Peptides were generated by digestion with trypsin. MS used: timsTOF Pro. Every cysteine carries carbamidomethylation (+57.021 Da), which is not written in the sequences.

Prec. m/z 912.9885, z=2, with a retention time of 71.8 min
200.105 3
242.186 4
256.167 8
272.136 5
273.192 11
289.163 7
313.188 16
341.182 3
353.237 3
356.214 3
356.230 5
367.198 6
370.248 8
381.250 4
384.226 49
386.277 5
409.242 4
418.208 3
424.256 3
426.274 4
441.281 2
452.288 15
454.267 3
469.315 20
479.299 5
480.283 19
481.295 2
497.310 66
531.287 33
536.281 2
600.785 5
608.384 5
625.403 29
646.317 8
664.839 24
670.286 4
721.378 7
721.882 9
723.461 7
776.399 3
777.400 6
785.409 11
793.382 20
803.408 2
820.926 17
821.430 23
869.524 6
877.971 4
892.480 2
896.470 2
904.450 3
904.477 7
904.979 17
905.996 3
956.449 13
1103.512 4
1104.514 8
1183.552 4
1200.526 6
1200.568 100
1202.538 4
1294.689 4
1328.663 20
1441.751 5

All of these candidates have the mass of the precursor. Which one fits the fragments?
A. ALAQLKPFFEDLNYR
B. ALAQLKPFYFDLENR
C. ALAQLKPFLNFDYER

B, i.e. ALAQLKPFYFDLENR.

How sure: 0.99
Fragment ions: 1200.57 [y9], 497.31 [b5], 384.23 [b4], 531.29 [y4], 625.40 [b6], 664.84 [y10 2+], 821.43 [y13 2+ isotope], 1328.66 [y10], 793.38 [y6], 469.32 [a5], 480.28 [b5-NH3], 820.93 [y13 2+], 313.19 [int. LAQ], 956.45 [y7], 785.41 [y12 2+], 721.88 [y11 2+ isotope], 370.25 [int. QLK], 256.17 [b3], 646.32 [y5], 721.38 [y11 2+], 904.48 [precursor-NH3 2+], 289.16 [y2], 367.20 [b4-NH3], 869.52 [b8], 1441.75 [y11], 356.23 [a4], 600.79 [y9 2+], 608.38 [b6-NH3], 479.30 [b5-H2O], 272.14 [y2-NH3], 1103.51 [y8], 670.29 [int. PFYFD], 1294.69 [b11], 426.27 [int. LAQL], 242.19 [int. LK], 1183.55 [y9-NH3], 200.11 [int. AQ], 418.21 [y3], 776.40 [y12-H2O 2+], 441.28 [int. AQLK]